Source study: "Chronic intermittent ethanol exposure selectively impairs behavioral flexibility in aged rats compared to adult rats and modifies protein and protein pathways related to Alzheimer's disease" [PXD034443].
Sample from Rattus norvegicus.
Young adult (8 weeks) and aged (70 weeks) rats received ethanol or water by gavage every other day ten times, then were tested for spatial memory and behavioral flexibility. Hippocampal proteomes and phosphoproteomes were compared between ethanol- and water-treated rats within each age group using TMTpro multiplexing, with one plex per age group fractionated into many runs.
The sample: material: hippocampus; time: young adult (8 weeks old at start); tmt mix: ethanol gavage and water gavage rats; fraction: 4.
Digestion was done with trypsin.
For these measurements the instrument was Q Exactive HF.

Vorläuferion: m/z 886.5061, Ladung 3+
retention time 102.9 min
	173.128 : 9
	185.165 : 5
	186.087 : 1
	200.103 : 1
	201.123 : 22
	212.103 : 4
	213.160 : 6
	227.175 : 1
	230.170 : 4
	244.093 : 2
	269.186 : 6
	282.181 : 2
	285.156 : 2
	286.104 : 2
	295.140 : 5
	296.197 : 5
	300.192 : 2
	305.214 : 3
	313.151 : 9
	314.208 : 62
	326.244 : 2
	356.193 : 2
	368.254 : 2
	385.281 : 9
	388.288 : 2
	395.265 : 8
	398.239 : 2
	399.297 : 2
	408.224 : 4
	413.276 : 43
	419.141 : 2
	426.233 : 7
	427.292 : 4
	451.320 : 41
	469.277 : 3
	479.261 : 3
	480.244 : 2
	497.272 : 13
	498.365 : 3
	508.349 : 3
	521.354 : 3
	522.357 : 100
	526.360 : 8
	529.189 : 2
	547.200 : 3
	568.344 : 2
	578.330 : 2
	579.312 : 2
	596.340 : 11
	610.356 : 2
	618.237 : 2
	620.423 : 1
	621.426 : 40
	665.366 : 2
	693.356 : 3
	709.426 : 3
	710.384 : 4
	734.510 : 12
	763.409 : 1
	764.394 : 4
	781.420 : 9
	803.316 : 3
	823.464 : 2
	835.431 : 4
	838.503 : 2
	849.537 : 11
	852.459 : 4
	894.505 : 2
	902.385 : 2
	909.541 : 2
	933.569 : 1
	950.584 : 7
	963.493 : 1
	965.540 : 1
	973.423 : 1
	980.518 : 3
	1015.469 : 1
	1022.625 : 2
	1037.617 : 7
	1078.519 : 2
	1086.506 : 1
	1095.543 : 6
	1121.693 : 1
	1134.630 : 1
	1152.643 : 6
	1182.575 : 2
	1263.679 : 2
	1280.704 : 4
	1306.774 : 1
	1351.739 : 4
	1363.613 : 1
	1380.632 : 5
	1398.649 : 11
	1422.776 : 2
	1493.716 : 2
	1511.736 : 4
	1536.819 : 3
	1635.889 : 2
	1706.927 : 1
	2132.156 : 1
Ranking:
#1 SLLVIPNTLAVNAAQDSTDLVAK[TMTpro] | near certain
Theoretical neutral mass: 2656.4972 Da | Matched intensity: 78% | Bonds covered: 19 of 22 | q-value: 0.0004
Peak identities: a2 at 173.128, int LV-CO at 185.165, int NA at 186.087, int AQ at 200.103, b2 at 201.123, int PN at 212.103, int LV at 213.160, int LL at 227.175, int QD at 244.093, int AVN at 285.156, int PNT-H2O at 295.140, b3-H2O at 296.197, whole tag at 305.214, int PNT at 313.151, b3 at 314.208, int LLV at 326.244, int AVNA at 356.193, a4 at 385.281, b4-H2O at 395.265, int LAVN at 398.239, b4 at 413.276, int DSTD at 419.141, int IPNT at 426.233, y1 at 451.320, int PNTLA at 497.272, a5 at 498.365, b5-H2O at 508.349, y2 at 522.357, b5 at 526.360, int PNTLAV at 596.340, y3 at 621.426, y4 at 734.510, b8 at 838.503, y5 at 849.537, b9-H2O at 933.569, y6 at 950.584, b10 at 1022.625, y7 at 1037.617, b11 at 1121.693, y8-H2O at 1134.630, y8 at 1152.643, y9-NH3 at 1263.679, y9 at 1280.704, b13 at 1306.774, y10 at 1351.739, y11 at 1422.776, y12 at 1536.819, y13 at 1635.889, y14 at 1706.927, y18 at 2132.156